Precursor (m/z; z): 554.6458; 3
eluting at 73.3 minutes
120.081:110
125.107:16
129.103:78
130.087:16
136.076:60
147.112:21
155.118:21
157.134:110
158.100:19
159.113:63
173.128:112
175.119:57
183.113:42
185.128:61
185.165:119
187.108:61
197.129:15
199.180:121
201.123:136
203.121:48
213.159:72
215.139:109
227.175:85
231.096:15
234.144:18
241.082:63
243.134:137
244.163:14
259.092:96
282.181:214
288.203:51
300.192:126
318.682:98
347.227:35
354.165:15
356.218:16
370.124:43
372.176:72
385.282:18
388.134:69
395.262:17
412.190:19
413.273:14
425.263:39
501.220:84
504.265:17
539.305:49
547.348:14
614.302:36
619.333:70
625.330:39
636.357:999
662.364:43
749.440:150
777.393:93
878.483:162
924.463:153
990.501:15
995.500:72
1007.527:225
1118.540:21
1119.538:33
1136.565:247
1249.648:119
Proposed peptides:
1) LSVILEEEIPNHLR	0.99
Mods: none; Elemental formula: C74H124N20O23; Calculated monoisotopic mass: 1660.9148 Da; Error: +0.5 ppm; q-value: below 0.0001; Species: Streptococcus mutans; Neutral mass: 1660.916 Da
Fragment ions:
159.113	int. SV-CO
173.128	a2
175.119	y1
183.113	b2-H2O
185.165	int. VI-CO
187.108	int. SV
199.180	int. IL-CO
201.123	b2
213.159	int. VI
215.139	int. LE-CO
227.175	int. IL
231.096	int. EE-CO
241.082	int. EE-H2O
243.134	int. LE
259.092	int. EE
282.181	b3-H2O
288.203	y2
300.192	b3
318.682	y5++
354.165	int. LEE-H2O
356.218	int. ILE
370.124	int. EEE-H2O
372.176	int. LEE
385.282	a4
388.134	int. EEE
395.262	b4-H2O
413.273	b4
425.263	y3
501.220	int. LEEE
504.265	y8++
539.305	y4
619.333	y5-NH3
625.330	y10++
636.357	y5
749.440	y6
878.483	y7
990.501	y8-NH3
1007.527	y8
1119.538	y9-NH3
1136.565	y9
1249.648	y10

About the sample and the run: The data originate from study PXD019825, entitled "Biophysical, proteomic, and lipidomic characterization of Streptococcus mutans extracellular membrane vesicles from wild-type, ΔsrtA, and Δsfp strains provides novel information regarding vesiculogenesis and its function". Sample organism: Streptococcus mutans serotype C. Digest: trypsin. Mass spectrometer: Q Exactive HF.